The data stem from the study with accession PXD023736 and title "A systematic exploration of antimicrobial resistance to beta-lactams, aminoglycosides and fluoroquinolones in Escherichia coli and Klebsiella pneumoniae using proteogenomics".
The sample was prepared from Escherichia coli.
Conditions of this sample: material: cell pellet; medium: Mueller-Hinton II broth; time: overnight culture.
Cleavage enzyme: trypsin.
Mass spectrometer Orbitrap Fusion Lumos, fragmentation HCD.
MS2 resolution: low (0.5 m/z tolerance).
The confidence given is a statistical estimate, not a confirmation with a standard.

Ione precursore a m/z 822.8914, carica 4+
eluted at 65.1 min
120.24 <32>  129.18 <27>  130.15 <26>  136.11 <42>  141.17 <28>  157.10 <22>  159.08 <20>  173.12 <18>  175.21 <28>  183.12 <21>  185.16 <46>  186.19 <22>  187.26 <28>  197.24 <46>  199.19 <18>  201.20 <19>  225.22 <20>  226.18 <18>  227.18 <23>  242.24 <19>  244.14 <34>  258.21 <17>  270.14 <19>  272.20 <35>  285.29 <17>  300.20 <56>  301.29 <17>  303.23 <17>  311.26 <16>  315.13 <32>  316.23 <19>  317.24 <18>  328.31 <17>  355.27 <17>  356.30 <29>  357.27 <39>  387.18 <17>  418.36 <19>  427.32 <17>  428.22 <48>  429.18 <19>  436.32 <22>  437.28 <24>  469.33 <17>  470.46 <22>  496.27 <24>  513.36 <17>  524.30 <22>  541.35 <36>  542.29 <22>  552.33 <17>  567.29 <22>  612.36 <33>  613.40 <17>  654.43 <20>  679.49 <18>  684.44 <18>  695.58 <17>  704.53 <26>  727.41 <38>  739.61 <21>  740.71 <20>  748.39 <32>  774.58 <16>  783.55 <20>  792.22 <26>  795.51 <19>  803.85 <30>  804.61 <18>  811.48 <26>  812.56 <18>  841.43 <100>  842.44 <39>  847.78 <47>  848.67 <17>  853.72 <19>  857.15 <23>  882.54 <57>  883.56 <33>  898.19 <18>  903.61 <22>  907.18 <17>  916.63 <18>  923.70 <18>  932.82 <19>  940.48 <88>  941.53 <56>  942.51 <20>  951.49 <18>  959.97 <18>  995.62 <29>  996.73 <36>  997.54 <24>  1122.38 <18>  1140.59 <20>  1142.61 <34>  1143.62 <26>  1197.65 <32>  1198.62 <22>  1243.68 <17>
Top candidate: LWSPFGYPVHHANEASAQVGSIVNC(cam)MFNR, probability 0.99
Elemental formula: C147H214N42O41S2
Theoretical neutral mass: 3287.5393 Da
Matched intensity: 28%
Backbone bonds with an ion: 11 of 28
Taxon: Escherichia coli
Neutral mass: 3287.536 Da
Stretches of unproven order: L1-W2, P4-A15, S16-V19, S21-I22, F27-N28
Assigned peaks: 120.24 (immonium F), 136.11 (immonium Y), 159.08 (immonium W), 175.21 (y1), 272.20 (a2 or y2-17), 300.20 (b2), 387.18 (b3), 436.32 (y3), 567.29 (y4), 727.41 (y5), 748.39 (y20(3+) or y13(2+)), 792.22 (y14(2+)), 841.43 (y6), 842.44 (y6+i), 940.48 (y7), 941.53 (y7+i), 1140.59 (y9), 1197.65 (y10), 1198.62 (y10+i)